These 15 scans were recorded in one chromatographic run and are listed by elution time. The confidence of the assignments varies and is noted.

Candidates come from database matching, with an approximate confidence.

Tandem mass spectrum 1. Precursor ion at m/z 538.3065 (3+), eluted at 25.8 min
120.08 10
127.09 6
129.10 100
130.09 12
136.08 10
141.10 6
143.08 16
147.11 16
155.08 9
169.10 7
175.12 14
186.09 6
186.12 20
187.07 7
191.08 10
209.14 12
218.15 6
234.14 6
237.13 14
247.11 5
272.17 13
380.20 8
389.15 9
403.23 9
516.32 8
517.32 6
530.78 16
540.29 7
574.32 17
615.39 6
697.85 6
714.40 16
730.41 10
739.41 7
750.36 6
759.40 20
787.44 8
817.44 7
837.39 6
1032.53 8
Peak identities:
- y1, 147.11
- y2, 218.15
- y4, 403.23
- y5, 516.32
- y6, 615.39
- y7, 730.41
- y8, 817.44
- y10, 1032.53
- y14²⁺, 714.40
- b2, 186.12
- y1-H2O, 129.10
- y1-NH3, 130.09
- b2-NH3, 169.10
Leading candidate: GKGPLKNTSDVINAAK (firm, 99%)
Elemental formula: C69H121N21O23
Calculated mass: 1611.8944 Da

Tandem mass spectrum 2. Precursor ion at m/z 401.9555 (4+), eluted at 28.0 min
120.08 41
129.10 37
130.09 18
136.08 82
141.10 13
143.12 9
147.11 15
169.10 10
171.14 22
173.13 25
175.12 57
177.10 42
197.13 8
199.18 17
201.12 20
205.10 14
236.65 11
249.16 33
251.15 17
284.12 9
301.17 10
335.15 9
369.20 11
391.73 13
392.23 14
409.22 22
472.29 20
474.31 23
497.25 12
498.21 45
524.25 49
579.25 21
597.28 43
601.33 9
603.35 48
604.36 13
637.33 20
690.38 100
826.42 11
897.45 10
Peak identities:
- y1, 175.12
- y3, 369.20
- y4, 497.25
- y7, 826.42
- y8, 897.45
- b2, 251.15
- b4, 498.21
Leading candidate: LHSC(cam)LPADTLQGHR (firm, 99%)
Elemental formula: C67H109N23O21S
Calculated mass: 1603.7889 Da

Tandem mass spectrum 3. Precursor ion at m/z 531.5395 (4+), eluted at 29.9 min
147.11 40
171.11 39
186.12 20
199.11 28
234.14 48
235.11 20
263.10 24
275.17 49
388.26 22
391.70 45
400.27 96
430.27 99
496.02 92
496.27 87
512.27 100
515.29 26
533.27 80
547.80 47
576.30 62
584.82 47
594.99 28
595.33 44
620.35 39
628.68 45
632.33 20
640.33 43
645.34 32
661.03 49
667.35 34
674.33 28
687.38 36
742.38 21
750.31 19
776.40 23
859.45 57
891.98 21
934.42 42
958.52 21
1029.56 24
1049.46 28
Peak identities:
- y1, 147.11
- y2, 234.14
- y4, 430.27
- y6, 674.33
- y8, 859.45
- y9, 958.52
- y10, 1029.56
- y10²⁺, 515.29
- y12²⁺, 620.35
- y18²⁺, 891.98
- y18³⁺, 594.99
- y19³⁺, 628.68
- y20³⁺, 661.03
- y20⁴⁺, 496.02
- b12²⁺, 547.80
- b8-NH3, 667.35
- y20⁴⁺+i, 496.27
- y18³⁺+i, 595.33
Leading candidate: AAPTASGKAEPLAVGKEDPVSK (firm, 99%)
Elemental formula: C92H155N25O32
Calculated mass: 2122.1270 Da
Species: Homo sapiens

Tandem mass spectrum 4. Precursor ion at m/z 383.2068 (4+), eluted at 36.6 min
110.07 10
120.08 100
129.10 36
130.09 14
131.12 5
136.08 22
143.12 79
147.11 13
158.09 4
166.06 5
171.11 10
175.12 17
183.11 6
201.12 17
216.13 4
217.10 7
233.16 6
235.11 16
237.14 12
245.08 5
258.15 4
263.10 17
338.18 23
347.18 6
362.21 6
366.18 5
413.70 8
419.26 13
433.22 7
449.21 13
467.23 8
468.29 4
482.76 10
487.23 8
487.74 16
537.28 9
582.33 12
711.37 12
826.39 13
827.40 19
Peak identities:
- y1, 175.12
- y2, 338.18
- y3, 467.23
- b2, 237.14
- b3, 366.18
- b8²⁺, 482.76
- y1-NH3, 158.09
- y3-H2O, 449.21
- Imm-H, 110.07
- Imm-Y, 136.08
Leading candidate: VHELEKLDVEYR (firm, 99%)
Elemental formula: C68H108N18O22
Calculated mass: 1528.7886 Da
Species: Homo sapiens

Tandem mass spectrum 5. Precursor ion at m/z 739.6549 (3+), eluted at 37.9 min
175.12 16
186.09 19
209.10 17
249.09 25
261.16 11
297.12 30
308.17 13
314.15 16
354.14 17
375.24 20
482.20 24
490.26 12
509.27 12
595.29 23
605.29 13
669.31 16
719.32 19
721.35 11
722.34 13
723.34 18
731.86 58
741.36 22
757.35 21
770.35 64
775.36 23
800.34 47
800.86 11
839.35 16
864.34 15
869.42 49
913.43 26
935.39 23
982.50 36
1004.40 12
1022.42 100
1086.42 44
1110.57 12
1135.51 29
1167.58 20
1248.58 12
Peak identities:
- y1, 175.12
- y3, 375.24
- y4, 490.26
- y5, 605.29
- y7, 839.35
- y9, 1086.42
- y7-CH4SO, 775.36
- y8-CH4SO, 935.39
- y9-CH4SO, 1022.42
Leading candidate: MTVNESEQLVSC(cam)SM(ox)DDTVR (good, 90%)
Elemental formula: C86H145N25O37S3
Calculated mass: 2215.9395 Da
Species: Mus musculus

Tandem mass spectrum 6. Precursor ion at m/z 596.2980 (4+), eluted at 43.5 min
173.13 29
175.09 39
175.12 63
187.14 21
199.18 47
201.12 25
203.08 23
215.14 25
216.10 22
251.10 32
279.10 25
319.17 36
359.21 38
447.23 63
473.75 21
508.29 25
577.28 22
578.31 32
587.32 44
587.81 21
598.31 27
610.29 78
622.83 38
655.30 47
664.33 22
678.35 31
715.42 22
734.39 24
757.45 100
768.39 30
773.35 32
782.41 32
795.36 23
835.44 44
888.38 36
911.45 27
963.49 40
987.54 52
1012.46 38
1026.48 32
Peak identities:
- y1, 175.12
- y3, 359.21
- y5, 587.32
- y11²⁺, 622.83
- b6, 664.33
- b7, 795.36
- y12-NH3²⁺, 678.35
Leading candidate: FKEASTMTNQAESEIKEVPSR (good, 90%)
Elemental formula: C100H164N28O37S
Calculated mass: 2381.1533 Da
Species: Homo sapiens
Probably co-isolated: STHSELLEDYYQSGR/3 at m/z 595.61, with y3 319.17, y4 447.23, y5 610.29, b6 655.30, b7 768.39, b9 1012.46

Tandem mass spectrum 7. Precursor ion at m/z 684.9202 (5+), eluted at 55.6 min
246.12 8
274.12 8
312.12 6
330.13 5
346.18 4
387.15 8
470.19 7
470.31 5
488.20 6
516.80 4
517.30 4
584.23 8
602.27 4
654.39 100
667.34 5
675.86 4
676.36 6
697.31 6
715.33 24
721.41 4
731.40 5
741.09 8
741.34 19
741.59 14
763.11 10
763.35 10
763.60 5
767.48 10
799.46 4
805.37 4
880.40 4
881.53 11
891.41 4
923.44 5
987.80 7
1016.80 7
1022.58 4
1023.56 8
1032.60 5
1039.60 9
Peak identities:
- y12²⁺, 741.34
- y14²⁺, 880.40
- y25³⁺, 987.80
- b26³⁺, 1016.80
Leading candidate: VSWSPAEDHNAPIEKYDIEFEDKEM(ox)APEK (tentative, 60%)

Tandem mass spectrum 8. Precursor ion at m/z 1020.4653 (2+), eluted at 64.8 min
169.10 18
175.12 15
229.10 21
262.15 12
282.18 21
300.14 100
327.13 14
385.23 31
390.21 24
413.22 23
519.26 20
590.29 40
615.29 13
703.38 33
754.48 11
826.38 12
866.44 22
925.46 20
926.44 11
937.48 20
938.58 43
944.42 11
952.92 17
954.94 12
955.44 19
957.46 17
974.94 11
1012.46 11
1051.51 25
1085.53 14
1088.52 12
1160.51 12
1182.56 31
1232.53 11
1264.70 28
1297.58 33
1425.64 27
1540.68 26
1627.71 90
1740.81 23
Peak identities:
- y1, 175.12
- y2, 262.15
- y3, 390.21
- y4, 519.26
- y5, 590.29
- y6, 703.38
- y7, 866.44
- y8, 937.48
- y9, 1051.51
- y10, 1182.56
- y11, 1297.58
- y12, 1425.64
- y13, 1540.68
- y14, 1627.71
- y15, 1740.81
- y17²⁺, 954.94
- b2, 229.10
- b3, 300.14
- b4, 413.22
- b6, 615.29
- a4, 385.23
- int. PA, 169.10
- int. PAI, 282.18
- y17²⁺+i, 955.44
Leading candidate: MPAISDQDMNAYLAEQSR (firm, 99%)
Elemental formula: C84H134N24O31S2
Calculated mass: 2038.9088 Da

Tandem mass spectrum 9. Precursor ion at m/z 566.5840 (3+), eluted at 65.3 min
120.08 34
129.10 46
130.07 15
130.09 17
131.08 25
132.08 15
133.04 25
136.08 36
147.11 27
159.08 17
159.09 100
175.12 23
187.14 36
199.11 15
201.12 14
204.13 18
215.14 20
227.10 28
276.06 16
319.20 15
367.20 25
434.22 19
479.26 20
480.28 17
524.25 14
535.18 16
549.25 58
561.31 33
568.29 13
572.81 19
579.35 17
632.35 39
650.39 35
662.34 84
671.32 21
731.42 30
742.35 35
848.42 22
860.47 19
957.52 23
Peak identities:
- y1, 147.11
- y3, 319.20
- y4, 434.22
- y5, 549.25
- y6, 662.34
- y7, 848.42
- b2, 159.08
- b5, 535.18
- y1-H2O, 129.10
- y1-NH3, 130.09
- y2-NH3, 201.12
- a2, 131.08
- Imm-C(cam), 133.04
- Imm-W, 159.09
Leading candidate: SAC(cam)DTVDTWLDDTAK (firm, 99%)
Elemental formula: C70H108N18O29S
Calculated mass: 1696.7250 Da
Probably co-isolated: THVADFAPEVAWVTR/3 at m/z 566.96, with y1 175.12, b5 524.25, y4 561.31, y5 632.35, b6 671.32, y6 731.42, b7 742.35, y8 957.52

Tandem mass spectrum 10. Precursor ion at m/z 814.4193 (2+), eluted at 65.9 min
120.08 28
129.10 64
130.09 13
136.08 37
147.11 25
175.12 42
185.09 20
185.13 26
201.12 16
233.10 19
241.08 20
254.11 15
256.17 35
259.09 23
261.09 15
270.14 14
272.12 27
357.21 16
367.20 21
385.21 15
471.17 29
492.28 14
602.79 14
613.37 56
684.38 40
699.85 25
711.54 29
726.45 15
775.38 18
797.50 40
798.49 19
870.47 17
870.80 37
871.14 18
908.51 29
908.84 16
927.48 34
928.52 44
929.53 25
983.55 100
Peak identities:
- y1, 147.11
- y9, 983.55
- y9²⁺, 492.28
- y13²⁺, 684.38
- b2, 261.09
- y1-H2O, 129.10
- y1-NH3, 130.09
- y2-NH3, 201.12
- a2, 233.10
- int. PSS-H2O, 254.11
- int. PSS, 272.12
- int. PSSL, 385.21
Leading candidate: MEPSSLPQEIIANAK (tentative, 60%)

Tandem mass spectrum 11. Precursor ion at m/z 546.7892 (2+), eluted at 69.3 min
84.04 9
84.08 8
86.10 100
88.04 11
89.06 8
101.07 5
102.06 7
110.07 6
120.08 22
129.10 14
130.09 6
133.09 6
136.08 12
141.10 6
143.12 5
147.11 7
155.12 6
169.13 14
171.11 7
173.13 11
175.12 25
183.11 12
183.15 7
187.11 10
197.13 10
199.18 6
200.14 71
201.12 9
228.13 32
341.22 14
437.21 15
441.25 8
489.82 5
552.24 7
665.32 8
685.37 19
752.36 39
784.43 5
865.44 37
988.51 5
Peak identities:
- y1, 175.12
- y3, 437.21
- y4, 552.24
- y5, 665.32
- y6, 752.36
- y7, 865.44
- b2, 228.13
- b3, 341.22
- a2, 200.14
- int. LS-CO, 173.13
- int. LS-H2O, 183.11
- int. LS, 201.12
- Imm-L/I, 86.10
- Imm-D, 88.04
- Imm-F, 120.08
Leading candidate: NLLSLDFDR (firm, 99%)
Elemental formula: C48H77N13O16
Calculated mass: 1091.5611 Da

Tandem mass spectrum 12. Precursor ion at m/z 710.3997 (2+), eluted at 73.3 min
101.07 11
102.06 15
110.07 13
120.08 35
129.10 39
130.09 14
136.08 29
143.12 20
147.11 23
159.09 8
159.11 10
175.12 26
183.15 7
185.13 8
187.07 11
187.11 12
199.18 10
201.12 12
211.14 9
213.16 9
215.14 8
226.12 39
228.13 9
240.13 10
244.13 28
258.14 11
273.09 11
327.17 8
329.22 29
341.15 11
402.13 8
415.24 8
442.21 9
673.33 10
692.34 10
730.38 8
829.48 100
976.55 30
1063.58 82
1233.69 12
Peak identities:
- y1, 175.12
- y7, 829.48
- y7²⁺, 415.24
- y8, 976.55
- y9, 1063.58
- y11, 1233.69
- b2, 187.11
- b3, 244.13
- b3-H2O, 226.12
- a2, 159.11
- int. IS, 201.12
- int. SGI-H2O, 240.13
- int. SGI, 258.14
- Imm-E, 102.06
- Imm-F, 120.08
Leading candidate: VSGISFPTTELLR (firm, 99%)
Elemental formula: C64H106N16O20
Calculated mass: 1418.7769 Da
Species: Homo sapiens

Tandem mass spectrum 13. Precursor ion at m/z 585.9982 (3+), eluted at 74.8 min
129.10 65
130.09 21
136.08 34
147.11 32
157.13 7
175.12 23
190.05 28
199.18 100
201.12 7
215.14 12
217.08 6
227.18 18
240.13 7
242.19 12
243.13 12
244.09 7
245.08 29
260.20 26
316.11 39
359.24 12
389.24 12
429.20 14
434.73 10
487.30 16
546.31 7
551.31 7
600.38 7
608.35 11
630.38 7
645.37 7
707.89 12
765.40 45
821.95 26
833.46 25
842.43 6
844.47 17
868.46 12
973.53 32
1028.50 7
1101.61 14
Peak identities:
- y1, 147.11
- y2, 260.20
- y3, 389.24
- y5, 630.38
- y7, 844.47
- y8, 973.53
- y9, 1101.61
- y9²⁺, 551.31
- y12²⁺, 707.89
- y13²⁺, 765.40
- y14²⁺, 821.95
- b2, 227.18
- y1-H2O, 129.10
- y1-NH3, 130.09
- y2-H2O, 242.19
- a2, 199.18
- int. IE-CO, 215.14
- int. DE-CO, 217.08
- int. IE, 243.13
- int. DQ, 244.09
- int. DE, 245.08
- int. DEA, 316.11
- int. LDEA, 429.20
Leading candidate: LLDEALKEVDQIELK (firm, 99%)
Elemental formula: C78H134N18O27
Calculated mass: 1754.9666 Da
Species: Homo sapiens

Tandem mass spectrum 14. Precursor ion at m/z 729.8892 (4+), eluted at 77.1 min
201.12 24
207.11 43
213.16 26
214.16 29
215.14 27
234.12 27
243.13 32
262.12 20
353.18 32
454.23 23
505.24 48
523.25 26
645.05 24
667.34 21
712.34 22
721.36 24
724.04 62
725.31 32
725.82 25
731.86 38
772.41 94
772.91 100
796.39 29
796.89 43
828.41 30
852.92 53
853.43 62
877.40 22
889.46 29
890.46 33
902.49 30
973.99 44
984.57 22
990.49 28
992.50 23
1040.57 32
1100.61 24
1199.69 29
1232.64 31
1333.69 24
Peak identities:
- y8, 902.49
- y11, 1232.64
- y12, 1333.69
- y12²⁺, 667.34
- y14²⁺, 772.41
- y16²⁺, 889.46
- b2, 213.16
- b10, 1040.57
- y14²⁺+i, 772.91
Leading candidate: VIGDKVLGEEVSFPLTGC(cam)LGQVVEDKK (good, 90%)
Elemental formula: C129H214N32O42S
Calculated mass: 2915.5314 Da
Species: Homo sapiens

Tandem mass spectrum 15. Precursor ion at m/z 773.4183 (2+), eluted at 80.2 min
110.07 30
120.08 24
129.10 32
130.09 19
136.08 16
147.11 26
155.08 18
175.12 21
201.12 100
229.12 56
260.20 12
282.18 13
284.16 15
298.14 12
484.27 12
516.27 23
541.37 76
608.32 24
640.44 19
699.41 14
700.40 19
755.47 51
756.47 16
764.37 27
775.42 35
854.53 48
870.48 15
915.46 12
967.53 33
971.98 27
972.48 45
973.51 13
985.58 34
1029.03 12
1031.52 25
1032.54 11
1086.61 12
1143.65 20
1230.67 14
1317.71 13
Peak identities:
- y1, 147.11
- y2, 260.20
- y5, 541.37
- y6, 640.44
- y7, 755.47
- y8, 854.53
- y9, 985.58
- y10, 1086.61
- y11, 1143.65
- y12, 1230.67
- y13, 1317.71
- b2, 229.12
- y1-H2O, 129.10
- y1-NH3, 130.09
- b3-H2O, 298.14
- a2, 201.12
- int. PAL, 282.18
Leading candidate: DLSSGTMVDVPALIK (firm, 99%)
Elemental formula: C67H116N16O23S
Calculated mass: 1544.8120 Da
Species: Homo sapiens

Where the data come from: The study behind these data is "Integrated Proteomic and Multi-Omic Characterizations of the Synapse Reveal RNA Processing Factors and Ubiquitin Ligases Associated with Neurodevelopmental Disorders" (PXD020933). Species listed for the study: Homo sapiens and Mus musculus. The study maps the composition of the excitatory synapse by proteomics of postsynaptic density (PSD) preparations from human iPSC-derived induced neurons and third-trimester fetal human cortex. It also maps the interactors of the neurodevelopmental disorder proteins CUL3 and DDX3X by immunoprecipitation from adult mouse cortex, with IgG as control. Proteolysis was carried out with trypsin. Instrument used: Q Exactive. Fragmentation used: HCD.